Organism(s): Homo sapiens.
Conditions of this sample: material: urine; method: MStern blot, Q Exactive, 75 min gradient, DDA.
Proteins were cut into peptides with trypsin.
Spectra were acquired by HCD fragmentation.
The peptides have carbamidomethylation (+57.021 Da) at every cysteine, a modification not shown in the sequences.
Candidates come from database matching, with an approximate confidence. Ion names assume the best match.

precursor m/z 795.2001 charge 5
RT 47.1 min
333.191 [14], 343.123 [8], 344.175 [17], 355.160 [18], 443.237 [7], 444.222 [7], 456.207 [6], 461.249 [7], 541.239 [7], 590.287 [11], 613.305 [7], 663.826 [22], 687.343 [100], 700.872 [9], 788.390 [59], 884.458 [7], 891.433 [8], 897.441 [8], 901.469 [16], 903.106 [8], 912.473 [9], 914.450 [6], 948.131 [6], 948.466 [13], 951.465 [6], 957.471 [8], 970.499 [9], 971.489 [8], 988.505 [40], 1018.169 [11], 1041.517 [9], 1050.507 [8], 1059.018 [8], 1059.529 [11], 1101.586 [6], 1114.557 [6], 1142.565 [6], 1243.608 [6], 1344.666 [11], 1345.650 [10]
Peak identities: 687.343 (y5), 788.390 (y6), 988.505 (y8), 663.826 (b14-18(2+)), 355.160 (int PEQ), 344.175 (y5(2+)), 901.469 (y7), 333.191 (y2), 1344.666 (b14), 590.287 (y4), 1345.650 (b27-17(2+)), 970.499 (y8-18), 912.473 (b10), 1041.517 (b11), 1050.507 (b21(2+)), 903.106 (b27(3+)), 343.123 (b4-18), 444.222 (y3-17), 613.305 (b13-18(2+)), 541.239 (int PEQW), 443.237 (y3-18), 461.249 (y3), 456.207 (int TPEQ), 1101.586 (y9), 1142.565 (b12), 1114.557 (b22(2+)), 1243.608 (b13)
Possible peptides:
  ADSSPVKAGVETTTPSKQSNNKYAASSYLSLTPEQWK with an M+1 precursor [0.90]
Share of listed intensity explained: 80% | Backbone bonds with an ion: 16 of 36 | Measured neutral mass: 3970.964 Da (M+1 peak)